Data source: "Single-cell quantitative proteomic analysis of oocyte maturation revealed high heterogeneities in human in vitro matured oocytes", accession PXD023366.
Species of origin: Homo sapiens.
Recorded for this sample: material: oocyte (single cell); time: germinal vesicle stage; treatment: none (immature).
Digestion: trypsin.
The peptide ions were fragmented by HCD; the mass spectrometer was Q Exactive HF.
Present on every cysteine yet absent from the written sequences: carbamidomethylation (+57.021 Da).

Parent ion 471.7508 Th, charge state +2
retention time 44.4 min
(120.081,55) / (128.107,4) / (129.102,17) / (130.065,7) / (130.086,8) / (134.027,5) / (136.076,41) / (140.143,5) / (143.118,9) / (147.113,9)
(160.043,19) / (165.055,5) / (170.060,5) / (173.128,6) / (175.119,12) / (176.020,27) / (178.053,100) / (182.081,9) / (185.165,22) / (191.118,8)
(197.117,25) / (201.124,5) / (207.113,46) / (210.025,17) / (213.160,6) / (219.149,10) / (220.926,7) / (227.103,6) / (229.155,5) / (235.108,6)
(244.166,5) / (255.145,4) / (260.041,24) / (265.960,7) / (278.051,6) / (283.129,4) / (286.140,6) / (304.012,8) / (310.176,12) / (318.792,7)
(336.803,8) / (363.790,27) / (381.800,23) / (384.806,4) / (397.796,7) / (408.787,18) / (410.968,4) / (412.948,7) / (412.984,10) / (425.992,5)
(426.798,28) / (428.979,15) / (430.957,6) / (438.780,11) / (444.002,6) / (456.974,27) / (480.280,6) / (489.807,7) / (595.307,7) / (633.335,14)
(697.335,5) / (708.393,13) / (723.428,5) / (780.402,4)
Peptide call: SFLDGIYK
Estimated confidence: 0.99
Modified residues: none | Formula: C45H67N9O13 | Monoisotopic mass: 941.4858 Da | Explained intensity: 26% | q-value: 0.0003 | Order taken from the database: S1-F2, G5-I6
Ions assigned: y1+ (147.113), y2+ (310.176), y4+ (480.280), y5+ (595.307), y6+ (708.393), b2+ (235.108), y1-H2O+ (129.102), y1-NH3+ (130.086), a2+ (207.113), LDG internal (286.140), imm(F) (120.081), imm(Y) (136.076)